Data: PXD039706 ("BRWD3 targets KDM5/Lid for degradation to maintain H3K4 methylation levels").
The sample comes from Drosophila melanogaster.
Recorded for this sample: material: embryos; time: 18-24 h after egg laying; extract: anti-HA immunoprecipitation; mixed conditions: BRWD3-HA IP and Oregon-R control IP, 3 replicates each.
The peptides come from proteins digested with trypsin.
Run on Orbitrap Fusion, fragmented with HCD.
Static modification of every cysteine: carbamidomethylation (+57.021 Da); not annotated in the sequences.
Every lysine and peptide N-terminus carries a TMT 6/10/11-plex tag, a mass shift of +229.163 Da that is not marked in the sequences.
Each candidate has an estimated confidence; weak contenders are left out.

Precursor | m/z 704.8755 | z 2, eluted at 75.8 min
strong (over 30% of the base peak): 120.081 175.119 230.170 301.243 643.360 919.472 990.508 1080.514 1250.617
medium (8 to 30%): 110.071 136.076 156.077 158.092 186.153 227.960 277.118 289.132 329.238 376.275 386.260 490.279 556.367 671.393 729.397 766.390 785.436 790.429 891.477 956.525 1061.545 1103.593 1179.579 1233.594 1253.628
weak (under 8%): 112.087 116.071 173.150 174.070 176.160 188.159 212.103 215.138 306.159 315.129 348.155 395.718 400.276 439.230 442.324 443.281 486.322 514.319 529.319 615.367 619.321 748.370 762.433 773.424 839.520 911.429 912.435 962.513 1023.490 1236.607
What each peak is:
y1 175.119
y2 306.159
y4 490.279
y5 619.321
y6 766.390
y9 1023.490
y10 1080.514
b1 329.238
b2 386.260
b3 443.281
b4 514.319
b5 643.360
b6 790.429
b7 919.472
b8 990.508
b9 1103.593
y1-NH3 158.092
y2-NH3 289.132
a1 301.243
a4 486.322
a5 615.367
a6 762.433
a7 891.477
a8 962.513
int(EF) 277.118
int(GGAE) 315.129
int(AEF) 348.155
imm. R-NH3 112.087
imm. F 120.081
tag ion 230.170
What it could be: {"VGGAEFEALMR": "99%"}
Mods: only the fixed ones
Theoretical neutral mass: 1407.7383 Da
Precursor mass error: -1.3 ppm
Matched intensity: 64%
Backbone bonds with an ion: 10 of 10
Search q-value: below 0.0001
Precursor neutral mass: 1407.736 Da
Residues whose order the peaks leave open: none